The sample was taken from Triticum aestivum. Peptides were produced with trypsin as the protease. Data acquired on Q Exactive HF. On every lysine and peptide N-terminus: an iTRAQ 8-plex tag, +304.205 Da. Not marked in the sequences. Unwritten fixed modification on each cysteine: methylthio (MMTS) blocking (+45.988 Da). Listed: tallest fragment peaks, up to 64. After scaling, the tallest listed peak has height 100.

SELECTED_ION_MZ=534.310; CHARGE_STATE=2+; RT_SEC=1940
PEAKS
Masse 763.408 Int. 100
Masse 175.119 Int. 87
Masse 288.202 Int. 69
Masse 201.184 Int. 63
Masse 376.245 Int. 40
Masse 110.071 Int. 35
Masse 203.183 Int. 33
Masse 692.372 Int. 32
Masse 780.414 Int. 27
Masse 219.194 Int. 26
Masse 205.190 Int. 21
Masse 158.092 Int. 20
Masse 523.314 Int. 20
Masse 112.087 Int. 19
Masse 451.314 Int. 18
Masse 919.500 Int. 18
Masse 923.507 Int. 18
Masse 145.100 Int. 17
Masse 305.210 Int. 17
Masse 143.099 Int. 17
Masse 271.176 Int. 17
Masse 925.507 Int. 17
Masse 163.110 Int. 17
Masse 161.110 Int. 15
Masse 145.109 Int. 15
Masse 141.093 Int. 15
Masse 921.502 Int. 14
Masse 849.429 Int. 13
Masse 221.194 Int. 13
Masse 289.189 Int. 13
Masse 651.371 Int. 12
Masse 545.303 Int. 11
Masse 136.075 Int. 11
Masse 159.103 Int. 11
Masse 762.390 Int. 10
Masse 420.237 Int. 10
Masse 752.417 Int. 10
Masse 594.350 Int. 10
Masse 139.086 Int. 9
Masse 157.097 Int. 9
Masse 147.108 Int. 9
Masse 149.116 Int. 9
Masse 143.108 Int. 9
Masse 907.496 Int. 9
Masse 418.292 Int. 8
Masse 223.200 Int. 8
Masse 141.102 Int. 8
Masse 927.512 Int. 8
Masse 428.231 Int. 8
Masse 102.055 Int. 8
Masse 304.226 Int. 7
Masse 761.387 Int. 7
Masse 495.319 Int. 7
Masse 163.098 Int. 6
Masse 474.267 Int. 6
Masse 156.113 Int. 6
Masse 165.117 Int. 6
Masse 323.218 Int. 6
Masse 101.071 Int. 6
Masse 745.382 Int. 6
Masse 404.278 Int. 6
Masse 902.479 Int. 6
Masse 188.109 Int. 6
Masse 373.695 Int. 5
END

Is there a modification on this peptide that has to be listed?
No.

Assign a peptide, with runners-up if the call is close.
AFAGELR
Confidence in the match: near certain

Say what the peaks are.
- 102.055: Imm-E
- 112.087: Imm-R-NH3
- 158.092: y1-NH3
- 175.119: y1
- 271.176: y2-NH3
- 288.202: y2
- 305.210: tag ion
- 376.245: b1
- 474.267: y4
- 495.319: a2
- 523.314: b2
- 545.303: y5
- 594.350: b3
- 651.371: b4
- 692.372: y6
- 752.417: a5
- 780.414: b5